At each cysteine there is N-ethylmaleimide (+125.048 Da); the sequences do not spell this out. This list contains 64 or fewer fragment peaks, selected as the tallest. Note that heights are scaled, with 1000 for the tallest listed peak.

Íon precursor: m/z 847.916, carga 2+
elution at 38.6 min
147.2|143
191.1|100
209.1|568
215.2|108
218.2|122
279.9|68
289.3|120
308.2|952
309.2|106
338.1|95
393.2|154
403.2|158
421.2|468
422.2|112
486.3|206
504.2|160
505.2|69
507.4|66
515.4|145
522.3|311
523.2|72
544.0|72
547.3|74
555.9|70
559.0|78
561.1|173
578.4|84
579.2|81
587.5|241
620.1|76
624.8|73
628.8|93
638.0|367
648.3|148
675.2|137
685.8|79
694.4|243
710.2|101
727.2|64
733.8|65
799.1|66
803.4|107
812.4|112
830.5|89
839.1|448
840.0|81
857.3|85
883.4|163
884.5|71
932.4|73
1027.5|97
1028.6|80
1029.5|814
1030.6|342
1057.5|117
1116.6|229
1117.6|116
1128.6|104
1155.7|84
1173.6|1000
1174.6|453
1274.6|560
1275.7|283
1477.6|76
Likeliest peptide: EGVLTGSPEQKEEAAK, carrying a sodium ion in place of a proton (+21.982 Da) at an undetermined site, 90%
Observed mass: 1693.817 Da
Peaks accounted for:
ion	m/z
y1	147.2
y2	218.2
y3	289.3
y5	547.3
y6	675.2
y7	803.4
y8	932.4
y9	1029.5
y9++	515.4
y10	1116.6
y10++	559.0
y11	1173.6
y11++	587.5
y12	1274.6
y12++	638.0
y13++	694.4
b2	209.1
b3	308.2
b4	421.2
b5	522.3
b14	1477.6
y11-H2O	1155.7
y11-H2O++	578.4
y12-H2O++	628.8
b2-H2O	191.1
b4-H2O	403.2
b5-H2O	504.2
b7-H2O	648.3
a4	393.2
prec-H2O++	839.1
b4 isotope	422.2
b5 isotope	523.2
y9 isotope	1030.6
y10 isotope	1117.6
y11 isotope	1174.6
y12 isotope	1275.7

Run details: The study's record names Homo sapiens and Mus musculus. The study asks whether disrupting selenocysteine metabolism upstream of GPX4 drives oxidative cell death, measuring protein S-cysteinylation. PSTK-knockout human HT-1080 cells and Txnrd1-knockout mouse Pfa1 cells were treated with or without buthionine sulfoximine to deplete glutathione, in the presence of liproxstatin-1, and cysteinylated, NEM-capped and unmodified cysteines were quantified in the same run. Digested with trypsin. Fragmentation was carried out by HCD, with Orbitrap Fusion Lumos as the instrument. Fragment masses are of low resolution, good to about 0.5 m/z.